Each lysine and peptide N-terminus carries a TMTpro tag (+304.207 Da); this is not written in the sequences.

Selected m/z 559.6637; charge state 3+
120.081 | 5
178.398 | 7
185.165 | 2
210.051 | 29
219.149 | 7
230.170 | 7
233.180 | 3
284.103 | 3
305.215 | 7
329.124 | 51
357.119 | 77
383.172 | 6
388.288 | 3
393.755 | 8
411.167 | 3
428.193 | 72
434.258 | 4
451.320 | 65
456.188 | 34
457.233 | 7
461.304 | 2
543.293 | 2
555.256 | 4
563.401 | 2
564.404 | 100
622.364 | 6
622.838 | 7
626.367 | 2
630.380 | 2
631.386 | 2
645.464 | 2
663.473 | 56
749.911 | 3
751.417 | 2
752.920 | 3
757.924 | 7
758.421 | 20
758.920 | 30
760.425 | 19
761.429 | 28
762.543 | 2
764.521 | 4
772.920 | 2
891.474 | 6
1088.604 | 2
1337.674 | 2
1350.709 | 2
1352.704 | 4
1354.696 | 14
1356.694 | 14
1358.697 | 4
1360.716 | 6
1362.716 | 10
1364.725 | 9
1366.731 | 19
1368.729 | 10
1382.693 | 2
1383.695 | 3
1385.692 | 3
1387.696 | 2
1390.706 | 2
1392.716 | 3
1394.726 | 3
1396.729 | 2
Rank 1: no reliable match
Observed mass: 1675.969 Da

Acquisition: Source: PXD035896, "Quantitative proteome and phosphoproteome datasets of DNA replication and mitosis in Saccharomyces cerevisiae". The sample under study is from Saccharomyces cerevisiae. Sample details: strain: W303; material: cells; genotype: wild type; medium: YEPD (yeast extract, peptone, glucose); method: TMT isobaric labelling. The proteins were cleaved with trypsin. Note that fragmentation was by HCD.